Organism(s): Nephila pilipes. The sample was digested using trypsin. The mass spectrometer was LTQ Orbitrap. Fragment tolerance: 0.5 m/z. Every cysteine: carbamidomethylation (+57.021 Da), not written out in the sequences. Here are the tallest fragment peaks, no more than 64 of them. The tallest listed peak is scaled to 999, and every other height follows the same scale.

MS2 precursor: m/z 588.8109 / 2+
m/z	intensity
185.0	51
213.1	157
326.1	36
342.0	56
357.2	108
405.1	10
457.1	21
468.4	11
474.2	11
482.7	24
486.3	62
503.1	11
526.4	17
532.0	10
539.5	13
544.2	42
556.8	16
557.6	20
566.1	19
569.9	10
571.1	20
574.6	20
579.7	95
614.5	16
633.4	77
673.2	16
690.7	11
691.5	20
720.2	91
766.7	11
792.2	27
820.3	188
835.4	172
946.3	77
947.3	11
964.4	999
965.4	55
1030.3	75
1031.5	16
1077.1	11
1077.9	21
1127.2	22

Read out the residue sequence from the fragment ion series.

In neutral form, the 2+ precursor at m/z 588.8109 has a mass of 1175.607 Da.

y-ion series, C-terminus onward, starting at 19.018 (water plus a proton):
y? 357.2: +338.2 = a gap, left open
y? 486.3: +129.1 = E
y? 633.4: +147.1 = F
y? 720.2: +86.8 = S
y? 835.4: +115.2 = D
y? 964.4: +129.0 = E
Remainder from the last y ion to MH+: 212.2 = a gap that may be D + P, or L/I + V (this step gives no order)

b ladder from the N-terminus, baseline proton = 1.007:
b2 213.1: +212.1 = a gap that may be D + P, or L/I + V (this step gives no order)
b3 342.0: +128.9 = E
b4 457.1: +115.1 = D
b5 544.2: +87.1 = S
b6 691.5: +147.3 = F
b7 820.3: +128.8 = E
b9 1030.3: +210.0 = a gap that may be L/I + P (this step gives no order)
Delta (MH+ - H2O - last b): 128.3 = K/Q

These singly charged ions give only part of the sequence: (212.1 Da)EDSFE(210.0 Da)(K/Q).

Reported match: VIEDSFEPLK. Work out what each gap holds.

212.1 = VI (calculated 212.152)
210.0 = PL (calculated 210.137)
Its calculated mass is 1175.607 Da, and the precursor gives 1175.607.

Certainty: 0.99
Matched peaks: y8 964.4; b7 820.3; y7 835.4; b2 213.1; y3 357.2; prec-H2O^2 579.7; y6 720.2; y5 633.4; y8-H2O 946.3; b9 1030.3; y4 486.3; b3 342.0; y8 isotope 965.4; a2 185.0; b5 544.2; a7 792.2; y8^2 482.7; b4 457.1; b6 691.5; b9 isotope 1031.5